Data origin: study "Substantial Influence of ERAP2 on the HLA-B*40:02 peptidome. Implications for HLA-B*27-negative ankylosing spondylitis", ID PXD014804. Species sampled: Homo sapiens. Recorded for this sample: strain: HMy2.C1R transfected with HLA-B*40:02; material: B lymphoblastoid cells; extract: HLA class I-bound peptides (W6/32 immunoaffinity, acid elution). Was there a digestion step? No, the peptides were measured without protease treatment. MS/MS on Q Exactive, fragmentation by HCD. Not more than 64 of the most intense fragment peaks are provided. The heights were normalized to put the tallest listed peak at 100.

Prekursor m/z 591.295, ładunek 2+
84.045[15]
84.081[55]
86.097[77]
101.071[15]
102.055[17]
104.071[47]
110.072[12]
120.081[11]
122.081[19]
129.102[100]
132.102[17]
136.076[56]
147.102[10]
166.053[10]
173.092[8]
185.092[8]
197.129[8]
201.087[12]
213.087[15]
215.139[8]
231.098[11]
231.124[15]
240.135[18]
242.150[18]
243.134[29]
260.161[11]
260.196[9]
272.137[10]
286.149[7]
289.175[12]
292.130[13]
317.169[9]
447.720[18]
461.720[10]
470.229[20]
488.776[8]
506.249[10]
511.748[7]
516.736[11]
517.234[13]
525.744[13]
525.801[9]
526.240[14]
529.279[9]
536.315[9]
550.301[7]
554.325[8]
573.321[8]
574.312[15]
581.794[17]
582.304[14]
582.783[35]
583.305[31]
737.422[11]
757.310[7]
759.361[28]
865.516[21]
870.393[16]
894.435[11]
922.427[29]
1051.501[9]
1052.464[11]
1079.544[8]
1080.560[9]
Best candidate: REKDTEYQL
Confidence: 0.99
Mods: none; Formula: C50H80N14O19; Cleavages seen: 5 of 8; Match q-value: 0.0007; Protein's organism: Homo sapiens; Order not fixed by the main ion series: R1-E2, K3-D4, T5-E6
Peaks accounted for: 84.045 E-H2O immonium, 84.081 K-NH3 immonium, 86.097 L/I immonium, 101.071 Q immonium, 102.055 E immonium, 132.102 y1, 136.076 Y immonium, 242.150 y2-H2O, 243.134 y2-NH3, 260.161 y2, 286.149 b2, 461.720 b7²⁺, 516.736 b8-H2O²⁺, 517.234 b8-NH3²⁺, 525.744 b8²⁺, 529.279 b4, 582.783 p-NH3²⁺, 759.361 b6, 894.435 a7, 922.427 b7